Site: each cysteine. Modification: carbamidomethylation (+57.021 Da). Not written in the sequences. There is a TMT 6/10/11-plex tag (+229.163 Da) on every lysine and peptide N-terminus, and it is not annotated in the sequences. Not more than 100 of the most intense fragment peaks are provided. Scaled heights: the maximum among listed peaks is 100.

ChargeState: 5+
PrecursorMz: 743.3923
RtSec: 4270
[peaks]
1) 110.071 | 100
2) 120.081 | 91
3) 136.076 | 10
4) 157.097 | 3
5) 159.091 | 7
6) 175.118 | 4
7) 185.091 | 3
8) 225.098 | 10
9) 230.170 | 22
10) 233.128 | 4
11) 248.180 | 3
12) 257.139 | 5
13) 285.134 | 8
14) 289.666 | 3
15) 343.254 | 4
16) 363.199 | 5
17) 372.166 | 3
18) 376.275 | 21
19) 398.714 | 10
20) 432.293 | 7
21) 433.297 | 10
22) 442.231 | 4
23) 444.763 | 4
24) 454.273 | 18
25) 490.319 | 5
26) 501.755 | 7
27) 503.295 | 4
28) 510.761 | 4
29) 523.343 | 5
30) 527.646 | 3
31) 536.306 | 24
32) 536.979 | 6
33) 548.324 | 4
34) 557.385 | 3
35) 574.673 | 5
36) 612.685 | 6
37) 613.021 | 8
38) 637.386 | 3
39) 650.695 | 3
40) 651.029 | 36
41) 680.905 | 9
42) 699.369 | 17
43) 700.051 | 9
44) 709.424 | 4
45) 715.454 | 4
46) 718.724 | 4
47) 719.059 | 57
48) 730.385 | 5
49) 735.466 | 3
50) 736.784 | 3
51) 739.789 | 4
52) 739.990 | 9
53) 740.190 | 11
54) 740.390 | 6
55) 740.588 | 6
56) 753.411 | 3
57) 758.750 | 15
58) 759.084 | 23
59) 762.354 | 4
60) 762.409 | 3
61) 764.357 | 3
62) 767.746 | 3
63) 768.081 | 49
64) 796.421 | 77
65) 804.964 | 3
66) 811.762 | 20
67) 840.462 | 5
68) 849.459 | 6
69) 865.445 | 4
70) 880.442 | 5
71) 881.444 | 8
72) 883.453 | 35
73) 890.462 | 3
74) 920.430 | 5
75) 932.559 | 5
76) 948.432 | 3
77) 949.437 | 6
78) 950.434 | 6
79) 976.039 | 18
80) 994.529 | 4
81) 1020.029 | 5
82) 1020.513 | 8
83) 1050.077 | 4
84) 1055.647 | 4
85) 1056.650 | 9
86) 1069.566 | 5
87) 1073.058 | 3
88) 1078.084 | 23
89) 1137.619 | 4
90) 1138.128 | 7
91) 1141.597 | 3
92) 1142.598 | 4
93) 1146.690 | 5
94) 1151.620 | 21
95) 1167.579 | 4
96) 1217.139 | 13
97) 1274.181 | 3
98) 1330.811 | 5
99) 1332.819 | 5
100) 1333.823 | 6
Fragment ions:
- 376.275: y1
- 536.306: y2
- 699.369: y3
- 796.421: y4
- 398.714: y4 2+
- 883.453: y5
- 442.231: y5 2+
- 1020.513: y6
- 510.761: y6 2+
- 1167.579: y7
- 444.763: b4 2+
- 680.905: b6 2+
- 454.273: b6 3+
- 503.295: b7 3+
- 804.964: b8 2+
- 536.979: b8 3+
- 574.673: b9 3+
- 612.685: b10 3+
- 976.039: b11 2+
- 651.029: b11 3+
- 700.051: b12 3+
- 1078.084: b13 2+
- 719.059: b13 3+
- 1151.620: b14 2+
- 768.081: b14 3+
- 1217.139: b15 2+
- 811.762: b15 3+
- 849.459: b16 3+
- 865.445: y5-H2O
- 501.755: y6-H2O 2+
- 1069.566: b13-NH3 2+
- 739.789: p-H2O 5+
- 739.990: p-NH3 5+
- 157.097: internal SP-CO
- 185.091: internal SP
- 225.098: internal HS
- 257.139: internal FH-CO
- 285.134: internal FH
- 372.166: internal FHS
- 110.071: imm H
- 120.081: imm F
- 136.076: imm Y
- 230.170: intact tag
- 613.021: b10 3+ M+1
- 740.190: p-NH3 5+ M+1
- 740.390: p-NH3 5+ M+2
- 740.588: p-NH3 5+ M+3
First choice: EGKDKDFTLNDFGFMIFHSPYCK - 0.99
Modified residues: only the fixed ones
Calculated mass: 3711.9241 Da
Precursor error: +0.3 ppm
Bonds covered: 18 of 22
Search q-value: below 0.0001
Source protein: Hydroxymethylglutaryl-CoA synthase, cytoplasmic (Hmgcs1, Q8JZK9)
Position in protein: 247-269
Residues whose order the peaks leave open: E1-D4, K5-D6

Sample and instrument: Species sampled: Mus musculus. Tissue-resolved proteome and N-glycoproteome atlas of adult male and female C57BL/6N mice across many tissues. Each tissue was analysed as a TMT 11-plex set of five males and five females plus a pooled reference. Protein cleavage by trypsin. The spectra come from Orbitrap Exploris 240, and fragmentation was by HCD.